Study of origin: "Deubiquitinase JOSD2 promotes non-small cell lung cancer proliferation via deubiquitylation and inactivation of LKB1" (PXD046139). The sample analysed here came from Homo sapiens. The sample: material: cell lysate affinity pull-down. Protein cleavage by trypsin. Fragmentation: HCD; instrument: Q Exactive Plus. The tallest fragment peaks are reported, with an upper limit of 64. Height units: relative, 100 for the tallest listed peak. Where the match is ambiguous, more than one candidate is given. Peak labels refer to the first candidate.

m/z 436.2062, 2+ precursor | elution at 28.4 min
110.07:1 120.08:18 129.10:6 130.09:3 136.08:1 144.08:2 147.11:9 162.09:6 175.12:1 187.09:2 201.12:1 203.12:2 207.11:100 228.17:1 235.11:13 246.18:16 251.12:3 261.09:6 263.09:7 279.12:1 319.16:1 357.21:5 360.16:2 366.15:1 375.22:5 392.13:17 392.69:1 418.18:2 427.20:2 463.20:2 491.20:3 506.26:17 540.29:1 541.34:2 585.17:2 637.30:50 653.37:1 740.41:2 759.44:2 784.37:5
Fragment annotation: 147.11 is y1, 246.18 is y2, 375.22 is y3, 506.26 is y4, 637.30 is y5, 319.16 is y5^2+, 784.37 is y6, 392.69 is y6^2+, 235.11 is b2, 366.15 is b3, 129.10 is y1-H2O, 130.09 is y1-NH3, 228.17 is y2-H2O, 357.21 is y3-H2O, 207.11 is a2, 427.20 is parent-H2O^2+, 251.12 is int. FM-CO, 261.09 is int. ME, 263.09 is int. MM, 279.12 is int. FM, 360.16 is int. MEV, 392.13 is int. MME, 491.20 is int. MMEV, 120.08 is Imm-F
Leading candidate: SFMMEVK
Match probability: 0.99
Elemental formula: C38H62N8O11S2; Calculated monoisotopic mass: 870.3979 Da; Cleavages seen: 6 of 6; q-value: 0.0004; Protein match: E3 ubiquitin-protein ligase RBBP6 (RBBP6, Q7Z6E9); Position in protein: 197-203; Protein's organism: Homo sapiens